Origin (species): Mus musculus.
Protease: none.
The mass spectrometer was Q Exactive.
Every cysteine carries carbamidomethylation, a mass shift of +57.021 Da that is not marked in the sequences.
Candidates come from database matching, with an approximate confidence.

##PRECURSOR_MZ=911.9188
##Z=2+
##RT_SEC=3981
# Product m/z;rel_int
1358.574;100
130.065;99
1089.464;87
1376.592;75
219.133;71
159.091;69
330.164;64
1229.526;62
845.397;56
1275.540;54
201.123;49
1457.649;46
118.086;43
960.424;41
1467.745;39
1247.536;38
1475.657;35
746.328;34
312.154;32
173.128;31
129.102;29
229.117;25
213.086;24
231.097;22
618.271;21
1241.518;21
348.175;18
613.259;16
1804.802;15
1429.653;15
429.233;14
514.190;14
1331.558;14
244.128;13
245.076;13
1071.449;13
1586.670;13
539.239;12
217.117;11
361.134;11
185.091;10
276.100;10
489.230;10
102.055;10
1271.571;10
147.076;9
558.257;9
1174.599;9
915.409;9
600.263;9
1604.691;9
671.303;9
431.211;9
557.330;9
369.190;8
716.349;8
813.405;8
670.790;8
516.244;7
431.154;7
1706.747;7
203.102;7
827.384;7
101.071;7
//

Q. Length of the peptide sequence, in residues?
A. Peptide length = 16 residues.

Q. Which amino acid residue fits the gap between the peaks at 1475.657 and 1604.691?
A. A gap of 129.034 fits glutamate (E), residue mass 129.043.

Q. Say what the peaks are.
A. immonium Q at 101.071, immonium E at 102.055, y1 at 118.086, a2 at 147.076, immonium W at 159.091, y2-H2O at 201.123, int. ET-CO at 203.102, int. ET-H2O at 213.086, y2 at 219.133, int. VE at 229.117, int. ET at 231.097, int. DE at 245.076, y3-H2O at 330.164, y3 at 348.175, b4 at 361.134, y4-H2O at 429.233, int. DEW at 431.154, int. TVET at 431.211, b5 at 489.230, int. EWTV at 516.244, b6-H2O at 600.263, b6 at 618.271, b7 at 746.328, b8-H2O at 827.384, b8 at 845.397, b9 at 960.424, b10-H2O at 1071.449, b10 at 1089.464, b11 at 1275.540, b12-H2O at 1358.574, b12 at 1376.592, b13-H2O at 1457.649, b13 at 1475.657, b14 at 1604.691

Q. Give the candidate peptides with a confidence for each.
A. SSGEKEQVDEWTVETV
Reliability: firm, 99%
Alternative assignments: none in contention

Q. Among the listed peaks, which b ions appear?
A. b4, b5, b6, b7, b8, b9, b10, b11, b12, b13 and b14.

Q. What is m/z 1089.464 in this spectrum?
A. m/z: 1089.464 | Ion: b10 | Description: the first 10 residues (SSGEKEQVDE), charge 1+

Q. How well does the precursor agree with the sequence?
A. Calculation gives m/z 911.9207, hence an error of -2.1 ppm.